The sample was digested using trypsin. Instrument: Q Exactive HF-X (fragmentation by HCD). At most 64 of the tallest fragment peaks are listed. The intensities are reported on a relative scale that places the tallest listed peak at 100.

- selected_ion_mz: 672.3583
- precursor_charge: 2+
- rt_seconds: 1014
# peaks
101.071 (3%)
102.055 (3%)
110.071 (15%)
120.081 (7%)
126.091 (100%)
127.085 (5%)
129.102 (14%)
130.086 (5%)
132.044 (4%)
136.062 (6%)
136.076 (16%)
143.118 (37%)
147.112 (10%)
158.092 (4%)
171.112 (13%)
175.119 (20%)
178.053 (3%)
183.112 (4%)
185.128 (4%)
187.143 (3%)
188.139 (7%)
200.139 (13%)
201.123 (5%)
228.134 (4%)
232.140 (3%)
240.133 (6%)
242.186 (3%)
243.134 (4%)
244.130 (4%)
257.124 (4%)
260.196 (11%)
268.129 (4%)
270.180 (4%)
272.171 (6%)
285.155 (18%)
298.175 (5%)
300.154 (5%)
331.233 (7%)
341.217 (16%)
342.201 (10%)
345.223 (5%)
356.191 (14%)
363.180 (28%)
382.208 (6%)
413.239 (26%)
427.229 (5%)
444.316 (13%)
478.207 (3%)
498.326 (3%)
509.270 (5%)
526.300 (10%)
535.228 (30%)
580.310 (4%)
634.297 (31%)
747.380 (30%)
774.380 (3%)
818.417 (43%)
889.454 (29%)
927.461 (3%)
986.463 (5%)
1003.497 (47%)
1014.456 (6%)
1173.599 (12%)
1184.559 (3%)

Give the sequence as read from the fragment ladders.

Precursor: m/z 672.3583; charge: 2+; neutral mass: 1342.702 Da.

Reading from the C-terminal end, the y series starts at water plus a proton (19.018):
y1 175.119: +156.101 = R
y2 232.140: +57.021 = G
y3 363.180: +131.040 = M
y4 478.207: +115.027 = D
y5 535.228: +57.021 = G
y6 634.297: +99.069 = V
y7 747.380: +113.083 = L/I
y8 818.417: +71.037 = A
y9 889.454: +71.037 = A
y10 1003.497: +114.043 = N
y ion 1173.599: +170.102 = possibly A + V, or G + L/I
Gap from the last y ion to MH+: 170.11 = possibly A + V, or G + L/I

The b ladder begins at 1.007 (a proton) and is read from the N-terminus:
b2 171.112: +170.105 = possibly A + V, or G + L/I
b ion 341.217: +170.105 = possibly A + V, or G + L/I
b ion 526.300: +185.083 = possibly A + N, or G + Q

From these steps alone: [170.105][170.105]NAALVGDMGR. Any L could be I.

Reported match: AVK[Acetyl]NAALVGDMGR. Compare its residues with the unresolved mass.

170.105 Da is AV, whose residues add up to 170.106.
170.105 Da is K[Acetyl], whose residues add up to 170.106.
Whole peptide: calculated 1342.703 Da, measured 1342.702.

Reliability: almost certain, 99%
Peak identities: 175.12 -> y1+ | 232.14 -> y2+ | 363.18 -> y3+ | 478.21 -> y4+ | 535.23 -> y5+ | 634.30 -> y6+ | 747.38 -> y7+ | 818.42 -> y8+ | 889.45 -> y9+ | 1003.50 -> y10+ | 1173.60 -> y11+ | 171.11 -> b2+ | 341.22 -> b3+ | 526.30 -> b5+ | 158.09 -> y1-NH3+ | 986.46 -> y10-NH3+ | 509.27 -> b5-NH3+ | 580.31 -> b6-NH3+ | 143.12 -> a2+ | 185.13 -> int(AL) | 242.19 -> int(VK[Acetyl]-CO) | 257.12 -> int(NAA) | 270.18 -> int(VK[Acetyl]) | 285.16 -> int(K[Acetyl]N) | 356.19 -> int(K[Acetyl]NA) | 427.23 -> int(K[Acetyl]NAA) | 126.09 -> imm(K(ac)-NH3)